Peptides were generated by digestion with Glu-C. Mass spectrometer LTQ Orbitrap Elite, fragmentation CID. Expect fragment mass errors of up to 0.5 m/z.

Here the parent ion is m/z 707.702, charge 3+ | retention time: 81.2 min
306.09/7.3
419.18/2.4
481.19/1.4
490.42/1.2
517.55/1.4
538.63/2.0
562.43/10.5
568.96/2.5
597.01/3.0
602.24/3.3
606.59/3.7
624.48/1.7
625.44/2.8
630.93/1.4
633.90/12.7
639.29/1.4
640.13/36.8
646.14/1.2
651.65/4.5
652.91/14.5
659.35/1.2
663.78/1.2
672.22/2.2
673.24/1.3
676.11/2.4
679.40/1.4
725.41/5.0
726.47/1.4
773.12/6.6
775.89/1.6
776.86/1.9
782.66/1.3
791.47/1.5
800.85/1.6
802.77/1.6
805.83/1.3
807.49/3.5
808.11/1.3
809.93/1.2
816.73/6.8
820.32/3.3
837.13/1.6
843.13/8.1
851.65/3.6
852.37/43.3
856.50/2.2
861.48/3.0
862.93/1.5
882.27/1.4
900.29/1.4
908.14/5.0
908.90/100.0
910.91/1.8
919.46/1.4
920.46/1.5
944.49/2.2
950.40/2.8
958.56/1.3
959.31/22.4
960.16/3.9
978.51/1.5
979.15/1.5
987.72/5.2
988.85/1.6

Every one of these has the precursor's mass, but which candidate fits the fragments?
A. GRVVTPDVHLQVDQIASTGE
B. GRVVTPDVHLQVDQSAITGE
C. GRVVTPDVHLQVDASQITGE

The answer is B, GRVVTPDVHLQVDQSAITGE. Matches (b and y ions) = 11 for A, 15 for B and 13 for C.

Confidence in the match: very strong, 99%
Marked peaks: 306.09 (y3) | 419.18 (y4) | 562.43 (b16-H2O+++) | 633.90 (b18-H2O+++) | 640.13 (b18+++ or y12-H2O++) | 652.91 (b19-H2O+++) | 725.41 (b7) | 726.47 (b7 iso1) | 773.12 (b14++) | 820.32 (y8) | 843.13 (b16-H2O++) | 852.37 (b16++) | 908.90 (b17++) | 944.49 (b9-NH3) | 959.31 (b18++) | 987.72 (b19++)